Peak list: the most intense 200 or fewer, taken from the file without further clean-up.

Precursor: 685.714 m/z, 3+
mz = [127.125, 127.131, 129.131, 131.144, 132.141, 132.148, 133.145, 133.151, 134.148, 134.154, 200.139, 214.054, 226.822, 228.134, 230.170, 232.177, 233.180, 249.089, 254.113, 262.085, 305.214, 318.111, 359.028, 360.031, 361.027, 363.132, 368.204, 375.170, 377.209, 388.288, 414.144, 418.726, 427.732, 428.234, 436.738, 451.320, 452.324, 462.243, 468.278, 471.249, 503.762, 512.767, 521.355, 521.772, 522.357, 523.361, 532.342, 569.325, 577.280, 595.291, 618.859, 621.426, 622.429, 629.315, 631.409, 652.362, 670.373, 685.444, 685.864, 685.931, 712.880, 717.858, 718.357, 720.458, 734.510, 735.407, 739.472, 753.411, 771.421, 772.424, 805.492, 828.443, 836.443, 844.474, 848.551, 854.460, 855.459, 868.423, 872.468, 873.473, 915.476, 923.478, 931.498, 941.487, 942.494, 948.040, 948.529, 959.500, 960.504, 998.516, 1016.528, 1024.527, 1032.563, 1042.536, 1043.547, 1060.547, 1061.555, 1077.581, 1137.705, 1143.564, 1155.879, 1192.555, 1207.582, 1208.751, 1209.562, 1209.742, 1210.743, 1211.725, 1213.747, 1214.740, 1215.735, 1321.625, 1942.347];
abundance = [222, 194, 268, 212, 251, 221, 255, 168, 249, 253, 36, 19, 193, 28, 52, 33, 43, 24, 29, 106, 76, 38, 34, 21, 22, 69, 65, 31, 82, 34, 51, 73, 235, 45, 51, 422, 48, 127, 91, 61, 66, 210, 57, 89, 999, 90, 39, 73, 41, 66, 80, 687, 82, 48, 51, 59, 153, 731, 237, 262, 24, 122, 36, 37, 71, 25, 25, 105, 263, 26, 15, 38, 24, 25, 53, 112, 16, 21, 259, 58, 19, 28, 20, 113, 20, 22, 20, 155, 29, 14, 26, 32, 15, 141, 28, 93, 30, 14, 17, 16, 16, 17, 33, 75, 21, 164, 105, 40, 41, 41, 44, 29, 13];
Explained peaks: 451.320 [y1 +K(tmtpro)] | 522.357 [y2 +A] | 621.426 [y3 +V] | 734.510 [y4 +L] | 848.551 [y5 +N] | 468.278 [b1 +(tmtpro)-Y] | 569.325 [b2 +T] | 670.373 [b3 +T] | 771.421 [b4 +T] | 872.468 [b5 +T] | 959.500 [b6 +S] | 1060.547 [b7 +T] | 1207.582 [b8 +M(ox)] | 1321.625 [b9 +N] | 652.362 [b3-H2O] | 753.411 [b4-H2O] | 854.460 [b5-H2O] | 941.487 [b6-H2O] | 1042.536 [b7-H2O] | 844.474 [a5] | 200.139 [internal NL-CO] | 228.134 [internal NL] | 249.089 [internal TM(ox)] | 262.085 [internal M(ox)N] | 363.132 [internal TM(ox)N] | 375.170 [internal M(ox)NL] | 305.214 [intact tag] | 127.125 [reporter ion] | 127.131 [reporter ion] | 129.131 [reporter ion] | 131.144 [reporter ion] | 132.141 [reporter ion] | 132.148 [reporter ion] | 133.145 [reporter ion] | 133.151 [reporter ion] | 134.148 [reporter ion] | 134.154 [reporter ion] | 452.324 [y1 isotope] | 523.361 [y2 isotope] | 622.429 [y3 isotope] | 772.424 [b4 isotope] | 855.459 [b5-H2O isotope] | 873.473 [b5 isotope] | 942.494 [b6-H2O isotope] | 960.504 [b6 isotope] | 1043.547 [b7-H2O isotope] | 1061.555 [b7 isotope]
Best hit: (tmtpro)-YTTTTSTM(ox)NLVAK(tmtpro)
Probability: 99%
Other contenders: none
PTMs: a TMTpro tag on the N-terminus, oxidation on M8 and a TMTpro tag on K13
Elemental formula: C77[13C]14H153N17[15N]4O29S
Calculated monoisotopic mass: 2054.1215 Da
Explained intensity: 61%
Backbone bonds with an ion: 12 of 12
Source protein: YdiY protein (ydiY, Q6MRC5)
Position in protein: 225-237
Protein's organism: Bdellovibrio bacteriovorus
Observed mass: 2054.120 Da

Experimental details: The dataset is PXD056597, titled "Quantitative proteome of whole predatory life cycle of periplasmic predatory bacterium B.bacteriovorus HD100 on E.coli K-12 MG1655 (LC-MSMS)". The analysed material came from Bdellovibrio bacteriovorus HD100. The sample: strain: HD100 and K-12 MG1655; material: cell pellet; genotype: wild type; medium: Ca/HEPES buffer. Digested with trypsin. Spectra from Orbitrap Fusion Lumos.